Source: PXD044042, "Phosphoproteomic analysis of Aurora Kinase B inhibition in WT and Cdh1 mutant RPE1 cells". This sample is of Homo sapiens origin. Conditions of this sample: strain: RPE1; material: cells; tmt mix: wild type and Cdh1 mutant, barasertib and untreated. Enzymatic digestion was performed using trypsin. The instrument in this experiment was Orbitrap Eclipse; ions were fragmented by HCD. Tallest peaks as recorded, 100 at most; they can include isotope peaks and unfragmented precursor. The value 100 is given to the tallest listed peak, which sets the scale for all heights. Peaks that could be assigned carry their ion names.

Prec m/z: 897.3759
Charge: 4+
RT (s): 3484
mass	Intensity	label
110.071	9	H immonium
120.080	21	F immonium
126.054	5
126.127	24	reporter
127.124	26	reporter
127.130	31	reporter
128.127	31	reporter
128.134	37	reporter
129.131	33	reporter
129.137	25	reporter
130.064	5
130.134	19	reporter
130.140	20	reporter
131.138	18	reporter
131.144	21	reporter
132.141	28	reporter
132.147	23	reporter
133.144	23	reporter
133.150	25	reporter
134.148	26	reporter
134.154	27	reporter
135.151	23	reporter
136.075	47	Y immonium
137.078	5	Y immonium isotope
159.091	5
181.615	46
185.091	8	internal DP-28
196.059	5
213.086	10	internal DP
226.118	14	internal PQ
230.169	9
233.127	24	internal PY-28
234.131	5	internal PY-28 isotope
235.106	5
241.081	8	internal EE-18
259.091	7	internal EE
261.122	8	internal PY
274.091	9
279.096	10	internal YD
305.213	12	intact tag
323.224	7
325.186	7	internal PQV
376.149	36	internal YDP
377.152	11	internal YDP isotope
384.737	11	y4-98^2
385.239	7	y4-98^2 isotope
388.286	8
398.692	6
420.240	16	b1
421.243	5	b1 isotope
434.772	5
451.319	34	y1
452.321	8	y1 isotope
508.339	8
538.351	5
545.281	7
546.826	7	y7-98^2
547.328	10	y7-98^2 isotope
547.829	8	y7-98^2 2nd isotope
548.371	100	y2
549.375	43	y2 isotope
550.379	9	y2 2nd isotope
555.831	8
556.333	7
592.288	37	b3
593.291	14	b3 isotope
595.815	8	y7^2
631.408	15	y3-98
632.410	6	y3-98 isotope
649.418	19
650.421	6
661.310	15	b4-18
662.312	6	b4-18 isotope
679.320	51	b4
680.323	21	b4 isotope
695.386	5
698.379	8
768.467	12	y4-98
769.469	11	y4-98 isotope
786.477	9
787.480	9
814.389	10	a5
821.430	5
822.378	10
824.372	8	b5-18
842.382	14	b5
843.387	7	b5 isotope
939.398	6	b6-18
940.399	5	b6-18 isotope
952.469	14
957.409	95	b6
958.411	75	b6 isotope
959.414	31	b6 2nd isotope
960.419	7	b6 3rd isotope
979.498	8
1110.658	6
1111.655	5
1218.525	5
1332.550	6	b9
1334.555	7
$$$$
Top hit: (+304.21)-DGDSYDPYDFS(+79.97)DTEEEM(+15.99)PQVHT(+79.97)PK(+304.21) (50%) / (+304.21)-DGDSYDPYDFSDT(+79.97)EEEM(+15.99)PQVHT(+79.97)PK(+304.21) (30%) / (+304.21)-DGDSYDPYDFS(+79.97)DT(+79.97)EEEM(+15.99)PQVHTPK(+304.21) (15%)
Same sequence; the site is what is uncertain.
Taxon: Homo sapiens